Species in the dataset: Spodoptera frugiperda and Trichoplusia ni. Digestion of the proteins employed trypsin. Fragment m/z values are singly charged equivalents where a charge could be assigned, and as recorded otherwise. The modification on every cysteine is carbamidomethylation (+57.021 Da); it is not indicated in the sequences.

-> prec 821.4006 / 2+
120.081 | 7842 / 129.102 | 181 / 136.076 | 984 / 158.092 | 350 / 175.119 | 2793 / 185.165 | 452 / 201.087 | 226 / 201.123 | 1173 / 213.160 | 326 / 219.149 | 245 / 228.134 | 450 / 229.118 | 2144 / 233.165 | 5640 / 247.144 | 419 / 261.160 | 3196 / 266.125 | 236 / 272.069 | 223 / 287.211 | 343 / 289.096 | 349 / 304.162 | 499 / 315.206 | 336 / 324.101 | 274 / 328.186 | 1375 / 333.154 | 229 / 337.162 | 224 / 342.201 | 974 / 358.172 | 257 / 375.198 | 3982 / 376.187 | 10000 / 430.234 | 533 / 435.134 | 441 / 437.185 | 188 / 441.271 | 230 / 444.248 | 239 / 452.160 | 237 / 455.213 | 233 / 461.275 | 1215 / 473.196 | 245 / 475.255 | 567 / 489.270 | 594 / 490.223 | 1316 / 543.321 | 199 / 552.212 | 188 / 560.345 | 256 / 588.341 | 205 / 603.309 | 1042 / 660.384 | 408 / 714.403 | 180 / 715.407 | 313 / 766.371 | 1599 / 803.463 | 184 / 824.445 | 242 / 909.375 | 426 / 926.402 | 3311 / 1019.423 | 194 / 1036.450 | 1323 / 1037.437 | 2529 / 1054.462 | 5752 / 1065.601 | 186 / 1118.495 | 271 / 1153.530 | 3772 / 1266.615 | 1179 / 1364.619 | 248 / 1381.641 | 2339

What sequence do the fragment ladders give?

The precursor m/z of 821.4006 at charge 2+ translates to a neutral mass of 1640.787 Da.

y ions, from the C-terminus, starting at water plus a proton (19.018):
y1 175.119: +156.101 = R
y2 304.162: +129.043 = E
y3 375.198: +71.036 = A
y4 490.223: +115.025 = D
y5 603.309: +113.086 = L/I
y6 766.371: +163.062 = Y
y7 926.402: +160.031 = C(+57.02)
y8 1054.462: +128.060 = Q
y9 1153.530: +99.068 = V
y10 1266.615: +113.085 = L/I
y11 1381.641: +115.026 = D
Going from the last y ion to the whole peptide (MH+): 260.15 = a gap that could be F + L/I

b ions in order from the N-terminus, measured from a proton (1.007):
b2 261.160: +260.153 = a gap that could be F + L/I
b3 376.187: +115.027 = D
b4 489.270: +113.083 = L/I
b5 588.341: +99.071 = V

What the steps support is [260.153 Da]DLVQCYLDAER; they leave the rest open. Leu and Ile weigh the same, so both are written L.

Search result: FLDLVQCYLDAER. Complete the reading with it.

FL accounts for the 260.153 gap (calc. 260.152).
The peptide's calculated mass is 1640.787 Da.

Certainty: secure, 99%
Matched peaks: 175.119 (y1), 304.162 (y2), 375.198 (y3), 490.223 (y4), 603.309 (y5), 766.371 (y6), 926.402 (y7), 1054.462 (y8), 1153.530 (y9), 1266.615 (y10), 1381.641 (y11), 261.160 (b2), 376.187 (b3), 489.270 (b4), 588.341 (b5), 158.092 (y1-NH3), 473.196 (y4-NH3), 909.375 (y7-NH3), 1036.450 (y8-H2O), 1037.437 (y8-NH3), 1364.619 (y11-NH3), 358.172 (b3-H2O), 233.165 (a2), 461.275 (a4), 560.345 (a5), 185.165 (int LV-CO), 201.087 (int AE), 201.123 (int LD-CO), 213.160 (int LV), 228.134 (int VQ), 229.118 (int LD), 289.096 (int QC), 324.101 (int CY), 328.186 (int DLV), 342.201 (int LDL), 437.185 (int CYL), 441.271 (int LDLV), 452.160 (int QCY), 552.212 (int CYLD), 120.081 (imm F), 136.076 (imm Y)